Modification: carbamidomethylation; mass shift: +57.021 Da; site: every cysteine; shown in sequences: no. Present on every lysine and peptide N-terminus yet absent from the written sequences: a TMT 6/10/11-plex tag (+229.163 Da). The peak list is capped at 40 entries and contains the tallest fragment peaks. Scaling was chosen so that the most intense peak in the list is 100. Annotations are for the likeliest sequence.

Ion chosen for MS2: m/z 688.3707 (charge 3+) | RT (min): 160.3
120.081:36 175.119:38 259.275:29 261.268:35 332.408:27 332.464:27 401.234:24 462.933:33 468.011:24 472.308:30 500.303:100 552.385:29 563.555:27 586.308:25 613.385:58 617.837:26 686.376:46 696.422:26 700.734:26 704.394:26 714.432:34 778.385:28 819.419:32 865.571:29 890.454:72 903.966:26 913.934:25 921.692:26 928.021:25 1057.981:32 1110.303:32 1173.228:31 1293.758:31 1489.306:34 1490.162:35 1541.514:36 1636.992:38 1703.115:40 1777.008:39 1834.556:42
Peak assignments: {"y1 +R": 175.119, "y6": 704.394, "y7 +D": 819.419, "y8 +A": 890.454, "b3 +GGG": 401.234, "b4 +V": 500.303, "b5 +L": 613.385, "b6 +T": 714.432, "y6-18": 686.376, "b6-18": 696.422, "a4": 472.308, "imm(F)": 120.081}
Best match: GGGVLTPGSAFADTSLIDR
ID confidence: fairly confident, 90%
Modified residues: only the fixed ones
Monoisotopic mass: 2062.0898 Da
Precursor error: +0.2 ppm
Share of listed intensity explained: 38%
From protein: Saccharopine dehydrogenase-like C-terminal domain-containing protein (MGAL_10B000872, A0A8B6G851)
Protein's organism: Mytilus galloprovincialis
Observed mass: 2062.090 Da
Residues the ladder does not order: G1-G3, P7-F11, T14-D18

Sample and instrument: The biological source of the sample is Mytilus galloprovincialis. Conditions of this sample: run type: fraction series; material: gills; mixed conditions: control, solvent control (acetone) and TDCPP 10 µg/L at 7 and 28 days; extract: high pH reversed-phase peptide fraction; fraction: fraction 5. Cleaved with trypsin. Acquisition was done on LTQ Orbitrap Elite.